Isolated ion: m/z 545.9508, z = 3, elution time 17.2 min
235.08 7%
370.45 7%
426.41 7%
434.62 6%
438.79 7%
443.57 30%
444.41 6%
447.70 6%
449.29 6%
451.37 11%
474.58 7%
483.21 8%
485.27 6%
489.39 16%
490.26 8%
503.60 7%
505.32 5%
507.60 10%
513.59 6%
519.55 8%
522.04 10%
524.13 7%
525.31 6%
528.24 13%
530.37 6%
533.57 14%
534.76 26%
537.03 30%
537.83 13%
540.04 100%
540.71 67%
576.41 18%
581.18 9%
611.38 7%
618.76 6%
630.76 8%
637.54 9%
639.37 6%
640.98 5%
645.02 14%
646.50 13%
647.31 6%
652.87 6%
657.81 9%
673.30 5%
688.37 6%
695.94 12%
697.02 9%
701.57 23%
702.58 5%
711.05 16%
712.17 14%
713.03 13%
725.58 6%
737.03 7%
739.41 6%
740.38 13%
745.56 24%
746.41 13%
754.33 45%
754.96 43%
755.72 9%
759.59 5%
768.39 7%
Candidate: KSFLYEQEEHVVK, 0.99
Molecular formula: C75H114N18O23
Theoretical neutral mass: 1634.8304 Da
Precursor error: +0.1 ppm
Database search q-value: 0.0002
Taxon: Equus caballus
Precursor neutral mass: 1634.831 Da
Order not shown by the fragments: F3-L4, E9-H10, V12-K13
Explained peaks: 611.38 = y5+; 740.38 = y6+; 581.18 = y9++; 711.05 = y11++; 754.33 = y12++; 639.37 = b5+; 768.39 = b6+; 646.50 = b10++; 695.94 = b11++; 637.54 = y10++ or b10-H2O++; 745.56 = b12++ or y12-H2O++; 540.04 = precursor-H2O+++

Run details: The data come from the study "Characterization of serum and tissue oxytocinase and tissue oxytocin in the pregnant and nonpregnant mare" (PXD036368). This one is from Equus caballus. Tissue homogenized in RIPA buffer, SDS-PAGE, gel bands excised, in-gel trypsin digestion; nanoLC on PepMap C18 with a 60 min gradient, Orbitrap Fusion positive mode, DDA with CID ion-trap MS/MS. Enzyme used for proteolysis: trypsin. For these measurements the instrument was Orbitrap Fusion. Expect fragment mass errors of up to 0.5 m/z.